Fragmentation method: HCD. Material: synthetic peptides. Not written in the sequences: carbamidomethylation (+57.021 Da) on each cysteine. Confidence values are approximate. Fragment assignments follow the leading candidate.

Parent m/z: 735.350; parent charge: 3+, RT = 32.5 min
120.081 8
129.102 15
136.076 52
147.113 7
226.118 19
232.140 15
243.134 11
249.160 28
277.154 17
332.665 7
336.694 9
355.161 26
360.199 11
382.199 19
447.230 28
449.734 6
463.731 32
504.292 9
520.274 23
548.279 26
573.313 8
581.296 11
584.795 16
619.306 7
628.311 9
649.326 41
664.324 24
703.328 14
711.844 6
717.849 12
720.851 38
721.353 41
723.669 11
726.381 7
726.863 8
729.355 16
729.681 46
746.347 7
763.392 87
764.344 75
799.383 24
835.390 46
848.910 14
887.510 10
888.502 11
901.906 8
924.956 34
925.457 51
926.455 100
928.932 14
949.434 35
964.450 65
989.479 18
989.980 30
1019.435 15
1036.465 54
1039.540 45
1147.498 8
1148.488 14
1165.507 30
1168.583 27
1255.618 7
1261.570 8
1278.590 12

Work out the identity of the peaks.
136.076: imm Y; 232.140: y2+; 243.134: internal-LE; 249.160: internal-YI-CO; 277.154: internal-YI; 332.665: b5++; 360.199: y3+; 382.199: b6++; 447.230: y4+; 463.731: b7++; 504.292: b4+; 520.274: b8++; 548.279: y5+; 584.795: b9++; 619.306: b10-H2O++; 628.311: b10++; 649.326: y6+; 664.324: b5+; 711.844: b12-H2O++; 720.851: b12++; 721.353: b12++ M+1; 729.355: precursor-H2O+++; 729.681: precursor-NH3+++; 746.347: y7-H2O+; 763.392: b6+; 835.390: y8+; 926.455: b7+; 949.434: y9+; 1019.435: y10-NH3+; 1036.465: y10+; 1039.540: b8+; 1147.498: y11-H2O+; 1148.488: y11-NH3+; 1165.507: y11+; 1168.583: b9+; 1255.618: b10+; 1261.570: y12-NH3+; 1278.590: y12+

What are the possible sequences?
RYIACVYLESNADTTSQGR [0.99]

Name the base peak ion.
The ion at m/z 926.455 is b7+, corresponding to the first 7 residues (RYIACVY), charge 1+.

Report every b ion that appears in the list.
b4, b5, b6, b7, b8, b9, b10 and b12.

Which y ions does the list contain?
y2, y3, y4, y5, y6, y8, y9, y10, y11 and y12.

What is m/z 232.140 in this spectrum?
Peak m/z 232.140 -> y2+: the last 2 residues (GR), charge 1+.